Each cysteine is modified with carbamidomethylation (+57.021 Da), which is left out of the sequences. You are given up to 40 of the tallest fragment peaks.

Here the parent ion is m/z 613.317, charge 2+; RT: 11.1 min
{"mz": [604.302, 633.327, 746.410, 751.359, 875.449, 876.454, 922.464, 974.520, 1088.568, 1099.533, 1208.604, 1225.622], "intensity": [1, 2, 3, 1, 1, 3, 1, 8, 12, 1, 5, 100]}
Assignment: HNVELTVEER (0.99)
Mods: none
Chemical formula: C51H84N16O19
Monoisotopic mass: 1224.6099 Da
Bonds covered: 6 of 9
Measured neutral mass: 1224.619 Da
Stretches of unproven order: T6-E8, E9-R10
Identified fragments:
| m/z | ion |
|---|---|
| 604.30 | precursor-H2O^2 |
| 633.33 | y_5 |
| 746.41 | y_6 |
| 875.45 | y_7 |
| 922.46 | b_8 |
| 974.52 | y_8 |
| 1088.57 | y_9 |
| 1225.62 | precursor |

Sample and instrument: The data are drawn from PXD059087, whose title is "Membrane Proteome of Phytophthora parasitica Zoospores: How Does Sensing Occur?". Sample from Phytophthora nicotianae. Sample details: material: zoospore flagella membrane fraction; time: zoospore stage; medium: V8 liquid medium, then 2% water agar for 7 days, zoospores released in water; extract: membrane-enriched (Mem-PER), SDS-PAGE gel band in-gel tryptic digest. For digestion, trypsin was used. Measurements were performed with timsTOF Pro as the instrument.